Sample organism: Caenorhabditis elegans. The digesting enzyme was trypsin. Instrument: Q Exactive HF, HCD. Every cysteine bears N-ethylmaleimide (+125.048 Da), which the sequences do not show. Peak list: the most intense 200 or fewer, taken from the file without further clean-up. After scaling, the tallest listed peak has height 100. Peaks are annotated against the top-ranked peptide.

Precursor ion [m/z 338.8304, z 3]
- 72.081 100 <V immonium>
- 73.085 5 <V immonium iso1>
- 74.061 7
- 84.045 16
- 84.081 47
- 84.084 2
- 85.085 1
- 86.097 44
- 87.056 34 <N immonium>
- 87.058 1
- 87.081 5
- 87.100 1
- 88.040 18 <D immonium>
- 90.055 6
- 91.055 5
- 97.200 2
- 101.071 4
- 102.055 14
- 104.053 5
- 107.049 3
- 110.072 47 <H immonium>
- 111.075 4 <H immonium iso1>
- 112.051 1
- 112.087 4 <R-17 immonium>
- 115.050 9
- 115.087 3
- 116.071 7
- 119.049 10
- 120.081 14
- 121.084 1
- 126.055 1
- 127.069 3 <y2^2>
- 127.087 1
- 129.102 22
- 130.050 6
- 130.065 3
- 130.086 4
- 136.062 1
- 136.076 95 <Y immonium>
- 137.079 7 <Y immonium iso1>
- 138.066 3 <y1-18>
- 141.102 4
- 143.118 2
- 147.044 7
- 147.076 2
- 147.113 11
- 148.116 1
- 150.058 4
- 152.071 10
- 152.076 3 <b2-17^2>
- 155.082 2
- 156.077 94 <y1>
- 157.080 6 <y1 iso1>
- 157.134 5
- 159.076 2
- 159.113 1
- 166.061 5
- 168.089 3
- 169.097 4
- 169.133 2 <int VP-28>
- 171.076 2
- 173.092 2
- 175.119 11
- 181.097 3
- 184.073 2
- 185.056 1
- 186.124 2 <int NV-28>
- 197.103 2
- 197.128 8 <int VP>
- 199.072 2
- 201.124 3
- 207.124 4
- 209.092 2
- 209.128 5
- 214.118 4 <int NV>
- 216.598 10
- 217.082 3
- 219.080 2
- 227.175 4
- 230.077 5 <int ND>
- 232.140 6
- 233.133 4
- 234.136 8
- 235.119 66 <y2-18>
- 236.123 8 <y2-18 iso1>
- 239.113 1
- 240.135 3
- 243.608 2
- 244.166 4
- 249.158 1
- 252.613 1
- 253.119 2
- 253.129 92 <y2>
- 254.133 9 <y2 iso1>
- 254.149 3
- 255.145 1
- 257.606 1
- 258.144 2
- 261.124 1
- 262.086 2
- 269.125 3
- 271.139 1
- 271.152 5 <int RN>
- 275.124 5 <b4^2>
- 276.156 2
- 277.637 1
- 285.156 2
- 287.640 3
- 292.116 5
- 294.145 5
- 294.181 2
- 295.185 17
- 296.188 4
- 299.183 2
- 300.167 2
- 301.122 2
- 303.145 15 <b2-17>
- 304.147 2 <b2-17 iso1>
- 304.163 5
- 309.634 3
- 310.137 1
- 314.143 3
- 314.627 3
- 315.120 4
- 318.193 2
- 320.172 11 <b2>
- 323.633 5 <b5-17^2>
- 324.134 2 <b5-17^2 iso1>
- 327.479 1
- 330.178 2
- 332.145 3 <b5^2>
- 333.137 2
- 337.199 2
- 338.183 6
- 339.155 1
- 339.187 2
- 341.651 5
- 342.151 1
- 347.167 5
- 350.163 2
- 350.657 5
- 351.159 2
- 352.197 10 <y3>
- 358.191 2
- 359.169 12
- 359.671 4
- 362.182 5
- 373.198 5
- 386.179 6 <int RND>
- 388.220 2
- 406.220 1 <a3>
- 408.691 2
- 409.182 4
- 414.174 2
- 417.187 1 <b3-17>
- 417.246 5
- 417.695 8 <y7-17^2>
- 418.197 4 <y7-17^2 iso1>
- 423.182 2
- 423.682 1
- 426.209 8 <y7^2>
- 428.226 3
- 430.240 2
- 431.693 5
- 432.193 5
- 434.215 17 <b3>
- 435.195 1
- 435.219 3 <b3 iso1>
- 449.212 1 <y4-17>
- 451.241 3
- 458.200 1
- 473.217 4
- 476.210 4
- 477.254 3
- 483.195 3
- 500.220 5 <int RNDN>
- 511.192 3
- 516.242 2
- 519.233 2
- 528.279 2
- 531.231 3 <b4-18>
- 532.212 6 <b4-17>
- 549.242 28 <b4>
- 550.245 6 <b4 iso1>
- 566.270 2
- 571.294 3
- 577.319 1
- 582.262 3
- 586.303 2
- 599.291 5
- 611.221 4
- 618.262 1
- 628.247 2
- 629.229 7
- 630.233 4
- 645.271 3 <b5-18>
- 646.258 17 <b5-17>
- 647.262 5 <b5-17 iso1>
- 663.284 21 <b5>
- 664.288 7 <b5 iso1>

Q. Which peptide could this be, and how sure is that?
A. YRNDNVPH
Match confidence: secure, 99%

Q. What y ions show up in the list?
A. y1, y2, y3 and y7.

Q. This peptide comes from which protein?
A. Cytochrome b-c1 complex subunit 1, mitochondrial (ucr-1, P98080), residues 265 to 272.

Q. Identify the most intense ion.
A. Peak m/z 72.081 -> V immonium: the immonium ion of valine.